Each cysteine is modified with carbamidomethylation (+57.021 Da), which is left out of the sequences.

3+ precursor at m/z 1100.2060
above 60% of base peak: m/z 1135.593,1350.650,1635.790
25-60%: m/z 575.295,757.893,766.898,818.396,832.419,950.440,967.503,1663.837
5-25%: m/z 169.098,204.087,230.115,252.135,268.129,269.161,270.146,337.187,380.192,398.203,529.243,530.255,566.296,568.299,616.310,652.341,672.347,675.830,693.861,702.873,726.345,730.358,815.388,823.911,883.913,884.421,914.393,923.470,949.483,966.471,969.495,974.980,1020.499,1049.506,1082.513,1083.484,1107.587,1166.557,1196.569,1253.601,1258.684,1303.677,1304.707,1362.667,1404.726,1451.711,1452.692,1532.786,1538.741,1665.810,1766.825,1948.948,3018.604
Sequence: RPSYAPPPTPAPATQMPSTPGFVGYNPYSHL
Match confidence: 99%
Molecular formula: C152H220N38O43S; Mass error: +1.3 ppm; Backbone bonds with an ion: 18 of 30; Source protein: SWI/SNF-related matrix-associated actin-dependent regulator of chromatin subfamily E member 1 (Smarce1, O54941); Stretches of unproven order: R1-A5, P7-T9, P10-A11, P12-A13, G24-Y25, P27-S29, H30-L31
What each peak is: 269.161 y2+; 616.310 y5+; 730.358 y6+; 950.440 y8+; 1049.506 y9+; 1196.569 y10+; 1253.601 y11+; 1350.650 y12+; 675.830 y12++; 1451.711 y13+; 726.345 y13++; 1538.741 y14+; 1635.790 y15+; 818.396 y15++; 1766.825 y16+; 883.913 y16++; 1082.513 y20++; 1166.557 y22++; 1362.667 y26++; 575.295 b5+; 672.347 b6+; 967.503 b9+; 1135.593 b11+; 568.299 b11++; 1303.677 b13+; 652.341 b13++; 1404.726 b14+; 702.873 b14++; 1532.786 b15+; 766.898 b15++; 1663.837 b16+; 832.419 b16++; 1948.948 b19+; 974.980 b19++; 949.483 b9-H2O+; 693.861 b14-H2O++; 757.893 b15-H2O++; 823.911 b16-NH3++; 966.471 b19-NH3++; 169.098 int AP; 230.115 int TQ; 252.135 int TPA-H2O; 270.146 int TPA; 337.187 int PAPA; 398.203 int PATQ; 529.243 int PATQM; 566.296 int PAPATQ; 884.421 y16++ iso1

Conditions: The sample comes from Mus musculus. Sample conditions: material: primary myoblasts; genotype: floxed control (Tnf flox); time: 2 days differentiation; extract: nuclear protein fraction. The peptides result from digestion with trypsin. Setup: Orbitrap Exploris 480, HCD.